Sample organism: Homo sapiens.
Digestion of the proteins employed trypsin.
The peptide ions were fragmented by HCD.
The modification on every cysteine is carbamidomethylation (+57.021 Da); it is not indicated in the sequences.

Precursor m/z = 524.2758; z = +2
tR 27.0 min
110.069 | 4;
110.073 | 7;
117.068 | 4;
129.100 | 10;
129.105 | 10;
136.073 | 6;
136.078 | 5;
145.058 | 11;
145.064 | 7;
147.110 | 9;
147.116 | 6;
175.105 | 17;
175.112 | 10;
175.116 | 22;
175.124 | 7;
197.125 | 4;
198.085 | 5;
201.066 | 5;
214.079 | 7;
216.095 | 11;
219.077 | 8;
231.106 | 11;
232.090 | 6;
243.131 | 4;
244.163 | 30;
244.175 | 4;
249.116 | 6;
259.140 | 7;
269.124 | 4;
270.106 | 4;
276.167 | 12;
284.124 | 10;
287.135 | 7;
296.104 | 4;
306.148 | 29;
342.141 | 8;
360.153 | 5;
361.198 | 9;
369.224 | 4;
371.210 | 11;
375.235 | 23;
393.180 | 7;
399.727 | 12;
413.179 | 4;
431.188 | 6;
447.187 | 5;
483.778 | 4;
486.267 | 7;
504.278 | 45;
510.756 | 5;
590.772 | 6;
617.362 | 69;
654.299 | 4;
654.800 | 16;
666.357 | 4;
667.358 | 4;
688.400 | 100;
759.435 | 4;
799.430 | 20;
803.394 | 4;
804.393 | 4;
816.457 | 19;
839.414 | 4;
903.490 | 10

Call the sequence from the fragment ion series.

The 2+ precursor ion, m/z 524.2758, has neutral mass 1046.537 Da.

The y series is read from the C-terminus and starts from water plus a proton (19.018):
y1 175.116: +156.098 = R
y2 276.167: +101.051 = T
y3 375.235: +99.068 = V
y4 504.278: +129.043 = E
y5 617.362: +113.084 = L/I
y6 688.400: +71.038 = A
y7 816.457: +128.057 = Q
y8 903.490: +87.033 = S
MH+ exceeds the last y ion by 144.05, corresponding to tentatively G + S, order unknown

b ions: N-terminus first, starting mass one proton (1.007):
b2 145.058: +144.051 = tentatively G + S, order unknown
b3 232.090: +87.032 = S
b4 360.153: +128.063 = Q
b5 431.188: +71.035 = A

Sequence with mass gaps: [144.051 Da]SQALEVTR. Mass does not tell L from I, so L stands for either.

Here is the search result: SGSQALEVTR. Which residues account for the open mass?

The gap of 144.051 is SG, calculated 144.053.
Whole peptide: calculated 1046.536 Da, measured 1046.537.

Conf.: 99%
Assignments: 175.12 [y1+], 276.17 [y2+], 375.24 [y3+], 504.28 [y4+], 617.36 [y5+], 688.40 [y6+], 816.46 [y7+], 903.49 [y8+], 145.06 [b2+], 232.09 [b3+], 360.15 [b4+], 431.19 [b5+], 259.14 [y2-NH3+], 486.27 [y4-H2O+], 799.43 [y7-NH3+], 399.73 [y7-H2O++], 214.08 [b3-H2O+], 342.14 [b4-H2O+], 413.18 [b5-H2O+], 117.07 [a2+], 269.12 [internal SQA-H2O], 287.14 [internal SQA]